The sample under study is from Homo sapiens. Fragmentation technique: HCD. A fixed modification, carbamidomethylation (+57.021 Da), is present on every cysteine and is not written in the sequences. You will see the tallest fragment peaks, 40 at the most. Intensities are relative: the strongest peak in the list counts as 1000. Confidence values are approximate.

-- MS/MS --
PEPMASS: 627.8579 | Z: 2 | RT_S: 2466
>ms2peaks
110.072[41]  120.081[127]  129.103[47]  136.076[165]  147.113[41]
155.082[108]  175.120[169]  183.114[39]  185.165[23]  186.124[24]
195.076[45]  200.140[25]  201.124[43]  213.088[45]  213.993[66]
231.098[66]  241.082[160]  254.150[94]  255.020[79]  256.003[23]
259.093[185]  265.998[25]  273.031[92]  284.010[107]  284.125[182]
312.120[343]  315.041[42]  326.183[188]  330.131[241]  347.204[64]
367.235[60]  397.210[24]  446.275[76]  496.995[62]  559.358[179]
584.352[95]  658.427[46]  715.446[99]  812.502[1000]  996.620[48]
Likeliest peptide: EEALPGVLVTAR
Confidence: 0.99
Other contenders: n/a
Chemical formula: C55H95N15O18
Monoisotopic mass: 1253.6980 Da
Protein match: G-protein coupled receptor 161 (GPR161, Q8N6U8)
Species: Homo sapiens
Residues whose order the peaks leave open: T10-A11
Labelled peaks: 155.082 PG internal; 175.120 y1; 183.114 VT-H2O internal; 201.124 VT internal; 231.098 a2; 241.082 b2-H2O; 254.150 PGV internal; 259.093 b2; 312.120 b3-H2O; 330.131 b3; 347.204 y3; 367.235 LPGV internal; 446.275 y4; 559.358 y5; 658.427 y6; 715.446 y7; 812.502 y8; 996.620 y10